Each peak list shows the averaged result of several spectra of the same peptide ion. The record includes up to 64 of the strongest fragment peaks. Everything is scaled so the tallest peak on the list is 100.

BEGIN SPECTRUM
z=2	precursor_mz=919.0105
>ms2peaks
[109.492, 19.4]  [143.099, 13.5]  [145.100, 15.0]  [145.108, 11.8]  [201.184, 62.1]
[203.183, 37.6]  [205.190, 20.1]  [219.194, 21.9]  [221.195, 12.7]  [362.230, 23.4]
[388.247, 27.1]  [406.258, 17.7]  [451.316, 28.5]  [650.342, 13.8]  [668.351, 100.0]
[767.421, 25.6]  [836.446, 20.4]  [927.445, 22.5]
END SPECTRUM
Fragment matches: y1+ +K[iTRAQ8plex] at 451.32; b1+ +[iTRAQ8plex]-T at 406.26; b3+ +FD at 668.35; b4+ +V at 767.42; b5+ +C[Carbamidomethyl] at 927.45; b3-H2O+ at 650.34
Proposed sequence: [iTRAQ8plex]-TFDVC[Carbamidomethyl]FAQLK[iTRAQ8plex]
Conf.: firm
Close rivals: none
Molecular formula: C70[13C]14H133N19[15N]2O22S
Calculated mass: 1836.0065 Da
From protein: Triosephosphate isomerase, chloroplastic (TIM, Q9SKP6)
Protein positions: 199-208
Order not fixed by the main ion series: F2-D3, F6-L9

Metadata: The sample was sourced from Arabidopsis thaliana. Fragmentation used: HCD.